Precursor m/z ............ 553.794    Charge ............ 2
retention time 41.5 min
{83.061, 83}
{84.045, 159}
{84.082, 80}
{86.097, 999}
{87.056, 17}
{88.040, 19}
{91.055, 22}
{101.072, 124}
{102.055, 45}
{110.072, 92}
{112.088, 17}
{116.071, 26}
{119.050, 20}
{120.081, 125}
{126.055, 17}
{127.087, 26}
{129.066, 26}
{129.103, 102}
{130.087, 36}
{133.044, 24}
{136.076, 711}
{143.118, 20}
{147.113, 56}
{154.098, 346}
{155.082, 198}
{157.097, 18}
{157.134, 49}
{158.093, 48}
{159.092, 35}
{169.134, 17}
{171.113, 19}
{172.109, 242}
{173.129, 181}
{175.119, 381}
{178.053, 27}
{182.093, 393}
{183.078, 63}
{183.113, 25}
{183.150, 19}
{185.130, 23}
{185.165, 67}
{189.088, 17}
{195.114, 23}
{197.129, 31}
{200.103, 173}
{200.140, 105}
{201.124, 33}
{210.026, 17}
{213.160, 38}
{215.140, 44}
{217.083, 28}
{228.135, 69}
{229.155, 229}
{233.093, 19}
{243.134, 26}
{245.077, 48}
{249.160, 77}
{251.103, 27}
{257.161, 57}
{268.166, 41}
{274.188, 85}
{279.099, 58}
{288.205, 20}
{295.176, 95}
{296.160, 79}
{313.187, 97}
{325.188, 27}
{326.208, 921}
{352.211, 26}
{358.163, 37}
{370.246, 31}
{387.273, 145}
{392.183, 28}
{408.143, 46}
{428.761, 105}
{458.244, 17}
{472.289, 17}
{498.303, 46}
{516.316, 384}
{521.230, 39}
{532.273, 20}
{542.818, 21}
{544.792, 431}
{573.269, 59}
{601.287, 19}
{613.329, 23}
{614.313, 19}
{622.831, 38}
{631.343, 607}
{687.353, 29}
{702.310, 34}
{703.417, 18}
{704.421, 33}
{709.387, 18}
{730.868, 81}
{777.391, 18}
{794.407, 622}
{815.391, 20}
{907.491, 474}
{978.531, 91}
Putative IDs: {"QALYDELVR": 0.99}
Modifications: none
Matched intensity: 66%
Protein: aspartate transaminase (FUG_LOCUS386926, A0A2H3HH69)
Residues: 329-337
Species: Gibberella zeae
Residues the ladder does not order: none
Interpreted peaks: 84.045 is imm(E-H2O); 86.097 is imm(L/I); 88.040 is imm(D); 101.072 is a1; 102.055 is imm(E); 112.088 is imm(R-NH3); 136.076 is imm(Y); 157.134 is int AL-CO; 158.093 is y1-NH3; 172.109 is a2; 175.119 is y1; 182.093 is b2-H2O; 183.078 is b2-NH3; 185.130 is int AL; 185.165 is int LV-CO; 200.103 is b2; 213.160 is int LV; 215.140 is int EL-CO; 217.083 is int DE-CO; 243.134 is int EL; 245.077 is int DE; 251.103 is int YD-CO; 257.161 is y2-NH3; 274.188 is y2; 279.099 is int YD; 295.176 is b3-H2O; 296.160 is b3-NH3; 313.187 is b3; 358.163 is int DEL; 370.246 is y3-NH3; 387.273 is y3; 392.183 is int LYD; 408.143 is int YDE; 458.244 is b4-H2O; 498.303 is y4-H2O; 516.316 is y4; 521.230 is int LYDE; 544.792 is precursor-H2O 2+; 573.269 is b5-H2O; 613.329 is y5-H2O; 614.313 is y5-NH3; 631.343 is y5; 702.310 is b6-H2O; 794.407 is y6; 815.391 is b7-H2O; 907.491 is y7; 978.531 is y8

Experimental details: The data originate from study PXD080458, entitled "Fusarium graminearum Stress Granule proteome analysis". Organism of origin: Fusarium graminearum. The study characterises heat shock-induced stress granule-like structures in the wheat pathogen Fusarium graminearum, using purification followed by RNA-seq and proteomics. Proteins in the stress granule-enriched fraction were compared with whole-cell lysate under heat shock to find putative stress granule components, such as the mRNA export factor FgYra1. Experimental condition: extract: stress granule-enriched fraction. Cleavage enzyme: trypsin. The mass spectrometer was Q Exactive.